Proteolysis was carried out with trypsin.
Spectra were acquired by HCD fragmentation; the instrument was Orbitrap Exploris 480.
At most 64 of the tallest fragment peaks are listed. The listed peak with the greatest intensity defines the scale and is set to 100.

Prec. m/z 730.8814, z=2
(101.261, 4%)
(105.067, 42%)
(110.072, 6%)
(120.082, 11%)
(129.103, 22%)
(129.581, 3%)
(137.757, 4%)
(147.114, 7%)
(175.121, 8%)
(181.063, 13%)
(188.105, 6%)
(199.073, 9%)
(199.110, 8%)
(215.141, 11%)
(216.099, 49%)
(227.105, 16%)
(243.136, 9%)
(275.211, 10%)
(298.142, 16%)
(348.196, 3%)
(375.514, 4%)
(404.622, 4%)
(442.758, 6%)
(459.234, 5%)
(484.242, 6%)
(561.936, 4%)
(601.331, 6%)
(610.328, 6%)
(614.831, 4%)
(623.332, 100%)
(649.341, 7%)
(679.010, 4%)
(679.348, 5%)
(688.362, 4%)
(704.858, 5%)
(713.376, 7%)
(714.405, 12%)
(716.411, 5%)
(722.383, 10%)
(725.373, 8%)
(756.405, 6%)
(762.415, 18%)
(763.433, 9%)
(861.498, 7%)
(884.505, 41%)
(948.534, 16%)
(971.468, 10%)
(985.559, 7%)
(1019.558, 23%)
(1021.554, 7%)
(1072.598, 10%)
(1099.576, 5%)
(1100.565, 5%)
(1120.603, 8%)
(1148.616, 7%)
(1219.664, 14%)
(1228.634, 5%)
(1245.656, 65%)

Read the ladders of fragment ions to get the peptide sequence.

Precursor: m/z 730.8814; charge: 2+; neutral mass: 1459.748 Da.

Reading from the C-terminal end, the y series starts at water plus a proton (19.018):
y1 147.114: +128.096 = K
y2 275.211: +128.097 = K
y 649.341: +374.130 = a stretch that the mass alone does not identify
y 762.415: +113.074 = L/I
y 861.498: +99.083 = V
y 948.534: +87.036 = S
y 1019.558: +71.024 = A
y 1148.616: +129.058 = E
y 1245.656: +97.040 = P
From the last y ion to the whole peptide (MH+): 215.10 = a mass that would fit N + T, or Q + S

What the steps support is [215.10]PEASVL[374.130]KK; they leave the rest open. L is written for L/I.

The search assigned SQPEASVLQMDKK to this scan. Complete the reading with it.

SQ accounts for the 215.10 gap (calc. 215.091).
QMD accounts for the 374.130 gap (calc. 374.126).
The whole peptide comes to 1459.734 Da, against 1459.748 measured.

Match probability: 99%
Peak annotations: y1 (147.114) | y2 (275.211) | y5 (649.341) | y6 (762.415) | y7 (861.498) | y8 (948.534) | y9 (1019.558) | y10 (1148.616) | y11 (1245.656) | y11²⁺ (623.332) | b2 (216.099) | y1-H2O (129.103) | y11-NH3 (1228.634) | y11-NH3²⁺ (614.831) | b2-NH3 (199.073) | a2 (188.105) | internal-PE-CO (199.110) | internal-PE (227.105) | internal-PEA (298.142) | internal-PEASV (484.242)